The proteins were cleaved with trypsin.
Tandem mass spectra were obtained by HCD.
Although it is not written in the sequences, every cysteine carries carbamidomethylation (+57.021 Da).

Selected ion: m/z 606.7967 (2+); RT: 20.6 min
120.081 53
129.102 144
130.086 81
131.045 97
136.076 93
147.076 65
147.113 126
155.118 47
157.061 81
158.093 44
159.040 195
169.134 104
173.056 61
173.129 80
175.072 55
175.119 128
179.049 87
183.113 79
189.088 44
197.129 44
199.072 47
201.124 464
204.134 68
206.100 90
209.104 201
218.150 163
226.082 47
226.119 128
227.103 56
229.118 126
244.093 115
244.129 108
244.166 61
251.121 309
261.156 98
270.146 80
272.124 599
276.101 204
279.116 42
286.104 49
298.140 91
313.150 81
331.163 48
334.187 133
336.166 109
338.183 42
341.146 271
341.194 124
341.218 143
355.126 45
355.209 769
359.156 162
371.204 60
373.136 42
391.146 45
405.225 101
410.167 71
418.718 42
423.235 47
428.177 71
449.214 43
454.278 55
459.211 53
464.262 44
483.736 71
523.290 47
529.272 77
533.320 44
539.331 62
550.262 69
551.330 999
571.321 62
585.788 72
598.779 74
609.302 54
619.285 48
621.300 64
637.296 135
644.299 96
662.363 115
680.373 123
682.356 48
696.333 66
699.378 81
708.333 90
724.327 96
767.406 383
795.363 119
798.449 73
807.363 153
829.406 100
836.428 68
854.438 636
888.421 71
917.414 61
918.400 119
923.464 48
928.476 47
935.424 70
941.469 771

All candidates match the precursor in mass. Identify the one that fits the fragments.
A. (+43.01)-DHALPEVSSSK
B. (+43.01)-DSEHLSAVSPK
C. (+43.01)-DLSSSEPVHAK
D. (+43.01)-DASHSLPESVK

C = (+43.01)-DLSSSEPVHAK.

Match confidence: 99%
Fragment matches: 129.102 = y1-H2O | 130.086 = y1-NH3 | 131.045 = a1 | 147.076 = internal SS-CO | 147.113 = y1 | 157.061 = internal SS-H2O | 159.040 = b1 | 169.134 = internal PV-CO | 175.072 = internal SS | 197.129 = internal PV | 201.124 = y2-NH3 | 209.104 = internal HA | 218.150 = y2 | 227.103 = internal EP | 244.129 = a2 | 272.124 = b2 | 331.163 = a3 | 334.187 = internal PVH | 338.183 = y3-NH3 | 341.146 = b3-H2O | 355.209 = y3 | 359.156 = b3 | 391.146 = internal SSSE | 405.225 = internal PVHA | 418.718 = y8-H2O^2 | 428.177 = b4-H2O | 454.278 = y4 | 551.330 = y5 | 662.363 = y6-H2O | 680.373 = y6 | 767.406 = y7 | 836.428 = y8-H2O | 854.438 = y8 | 923.464 = y9-H2O | 941.469 = y9